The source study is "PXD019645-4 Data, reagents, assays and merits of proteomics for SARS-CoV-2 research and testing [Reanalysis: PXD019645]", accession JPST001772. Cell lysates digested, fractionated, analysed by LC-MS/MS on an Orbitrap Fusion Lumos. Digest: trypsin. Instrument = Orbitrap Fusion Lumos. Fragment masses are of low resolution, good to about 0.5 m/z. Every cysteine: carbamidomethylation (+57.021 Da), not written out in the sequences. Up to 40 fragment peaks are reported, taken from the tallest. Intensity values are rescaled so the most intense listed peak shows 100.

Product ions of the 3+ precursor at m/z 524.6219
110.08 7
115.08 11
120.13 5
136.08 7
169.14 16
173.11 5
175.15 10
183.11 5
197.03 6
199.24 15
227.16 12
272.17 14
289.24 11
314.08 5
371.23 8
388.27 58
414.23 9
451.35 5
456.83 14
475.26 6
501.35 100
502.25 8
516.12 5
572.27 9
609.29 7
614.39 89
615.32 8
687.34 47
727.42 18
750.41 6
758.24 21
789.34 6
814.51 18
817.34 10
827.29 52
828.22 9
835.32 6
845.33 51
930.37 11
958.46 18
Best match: RQATDDASLLIVNR - very strong
PTMs: none
Formula: C65H114N22O23
Theoretical neutral mass: 1570.8427 Da
Error: +0.7 ppm
Explained intensity: 68%
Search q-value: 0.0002
Neutral mass: 1570.844 Da
Residues whose order the peaks leave open: R1-A3, T4-D5
Ion assignments:
110.08 7 ?
115.08 11 ?
120.13 5 ?
136.08 7 ?
169.14 16 ?
173.11 5 ?
175.15 10 y1
183.11 5 ?
197.03 6 ?
199.24 15 ?
227.16 12 ?
272.17 14 y2-17
289.24 11 y2
314.08 5 ?
371.23 8 ?
388.27 58 y3
414.23 9 b8-18^2
451.35 5 ?
456.83 14 ?
475.26 6 ?
501.35 100 y4
502.25 8 y4 iso1
516.12 5 ?
572.27 9 b5
609.29 7 y11^2
614.39 89 y5
615.32 8 y5 iso1
687.34 47 b6
727.42 18 y6
750.41 6 ?
758.24 21 b7
789.34 6 ?
814.51 18 y7
817.34 10 ?
827.29 52 ?
828.22 9 ?
835.32 6 ?
845.33 51 b8
930.37 11 ?
958.46 18 b9